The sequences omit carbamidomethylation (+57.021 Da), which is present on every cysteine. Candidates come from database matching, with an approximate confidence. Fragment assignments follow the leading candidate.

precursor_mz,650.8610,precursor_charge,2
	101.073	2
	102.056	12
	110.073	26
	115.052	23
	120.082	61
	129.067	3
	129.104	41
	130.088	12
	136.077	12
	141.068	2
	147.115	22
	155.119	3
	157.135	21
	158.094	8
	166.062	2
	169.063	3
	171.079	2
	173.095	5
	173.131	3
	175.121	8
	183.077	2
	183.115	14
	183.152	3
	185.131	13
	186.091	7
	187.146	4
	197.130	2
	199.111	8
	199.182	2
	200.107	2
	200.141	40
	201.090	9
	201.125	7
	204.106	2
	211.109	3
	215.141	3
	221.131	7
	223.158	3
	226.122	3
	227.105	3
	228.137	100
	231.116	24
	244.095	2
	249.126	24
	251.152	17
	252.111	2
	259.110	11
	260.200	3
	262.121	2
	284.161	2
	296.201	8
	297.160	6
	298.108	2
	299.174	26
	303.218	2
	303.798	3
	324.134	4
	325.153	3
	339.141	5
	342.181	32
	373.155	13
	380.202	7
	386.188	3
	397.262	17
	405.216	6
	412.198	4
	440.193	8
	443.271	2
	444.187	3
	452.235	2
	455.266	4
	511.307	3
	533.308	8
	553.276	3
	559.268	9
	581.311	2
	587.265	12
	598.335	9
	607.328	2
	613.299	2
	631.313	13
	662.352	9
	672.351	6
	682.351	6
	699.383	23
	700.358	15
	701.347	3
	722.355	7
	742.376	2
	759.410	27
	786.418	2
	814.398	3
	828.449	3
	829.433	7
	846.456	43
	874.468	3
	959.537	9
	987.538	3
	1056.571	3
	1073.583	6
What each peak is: no ion series assigned
Candidate peptides: unknown

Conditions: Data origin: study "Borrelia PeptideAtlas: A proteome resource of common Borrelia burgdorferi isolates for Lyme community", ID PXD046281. The sample was prepared from Borreliella burgdorferi.